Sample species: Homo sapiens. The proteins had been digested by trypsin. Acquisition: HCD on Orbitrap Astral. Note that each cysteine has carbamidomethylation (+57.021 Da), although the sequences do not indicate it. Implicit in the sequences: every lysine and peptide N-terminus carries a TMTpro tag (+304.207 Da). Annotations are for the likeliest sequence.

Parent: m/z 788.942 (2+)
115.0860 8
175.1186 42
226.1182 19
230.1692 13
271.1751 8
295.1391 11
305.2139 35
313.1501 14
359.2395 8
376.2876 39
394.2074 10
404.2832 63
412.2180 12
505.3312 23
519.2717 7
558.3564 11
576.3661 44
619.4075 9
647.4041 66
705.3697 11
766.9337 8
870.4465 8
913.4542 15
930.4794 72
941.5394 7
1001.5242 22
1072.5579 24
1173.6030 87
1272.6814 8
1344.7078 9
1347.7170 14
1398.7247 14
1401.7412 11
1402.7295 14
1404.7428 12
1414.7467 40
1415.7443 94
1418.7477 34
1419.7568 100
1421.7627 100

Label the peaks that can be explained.
175.12  y1
226.12  PQ internal
271.18  y2-NH3
295.14  PQS-H2O internal
305.21  cleaved tag
313.15  PQS internal
359.24  y3
376.29  a1
404.28  b1
412.22  PQSV internal
505.33  b2
519.27  y4
558.36  b3-H2O
576.37  b3
619.41  a4
647.40  b4
705.37  y6
913.45  y8-NH3
930.48  y8
941.54  b7-H2O
1001.52  y9
1072.56  y10
1173.60  y11

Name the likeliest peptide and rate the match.
1. VTAAPQSVCALR (prob. 99%)

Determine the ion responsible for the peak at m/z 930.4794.
That peak, m/z 930.4794, is y8: the last 8 residues (PQSVCALR), charge 1+.

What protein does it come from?
Alpha-2-macroglobulin (A2M, P01023), residues 587 to 598.

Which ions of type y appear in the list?
y1, y3, y4, y6, y8, y9, y10 and y11.